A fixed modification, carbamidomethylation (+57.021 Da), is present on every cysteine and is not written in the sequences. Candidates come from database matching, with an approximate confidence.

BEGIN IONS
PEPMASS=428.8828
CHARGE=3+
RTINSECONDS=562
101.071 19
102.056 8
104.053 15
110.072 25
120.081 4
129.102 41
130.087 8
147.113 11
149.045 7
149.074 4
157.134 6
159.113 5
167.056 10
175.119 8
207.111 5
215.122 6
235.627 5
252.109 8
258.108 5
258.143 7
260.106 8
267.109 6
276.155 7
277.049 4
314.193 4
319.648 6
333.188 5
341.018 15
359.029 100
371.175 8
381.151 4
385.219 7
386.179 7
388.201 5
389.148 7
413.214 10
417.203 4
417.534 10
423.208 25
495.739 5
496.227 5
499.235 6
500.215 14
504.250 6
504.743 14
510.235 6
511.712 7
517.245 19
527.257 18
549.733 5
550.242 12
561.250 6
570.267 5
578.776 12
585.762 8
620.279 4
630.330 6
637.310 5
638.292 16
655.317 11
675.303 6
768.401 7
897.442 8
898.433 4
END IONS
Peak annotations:
mz,ion
147.113,y1 +K
276.155,y2 +E
413.214,y3 +H
207.111,y3^2+
527.257,y4 +N
655.317,y5 +Q
768.401,y6 +L
897.442,y7 +E
578.776,y9^2+ +MQ
388.201,b3 +KMQ
517.245,b4 +E
630.330,b5 +L
129.102,y1-18
130.087,y1-17
258.143,y2-18
510.235,y4-17
637.310,y5-18
638.292,y5-17
319.648,y5-17^2+
504.250,y8-18^2+
504.743,y8-17^2+
570.267,y9-17^2+
371.175,b3-17
499.235,b4-18
500.215,b4-17
423.208,parent-17^3+
252.109,int. NH
258.108,int. QE
260.106,int. MQ
267.109,int. HE
381.151,int. NHE
389.148,int. MQE
101.071,immonium Q
102.056,immonium E
104.053,immonium M
110.072,immonium H
Candidates, best first: {"KMQELQNHEK": "almost certain, 99%"}
Elemental formula: C53H89N17O18S; Theoretical neutral mass: 1283.6292 Da; Mass error: -2.1 ppm; Bonds covered: 8 of 9; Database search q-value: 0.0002; Source protein: DUF4175 domain-containing protein (F7D13_17235, A0ABX6ERY9); Position in protein: 47-56; Precursor neutral mass: 1283.627 Da; Residues the ladder does not order: M2-Q3

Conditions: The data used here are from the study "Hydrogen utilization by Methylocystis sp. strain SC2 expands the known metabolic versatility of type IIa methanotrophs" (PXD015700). The sample derives from Methylocystis hydrogenophila. Sample conditions: strain: SC2; material: cells. Digestion of the proteins employed trypsin. MS/MS acquired on Q Exactive.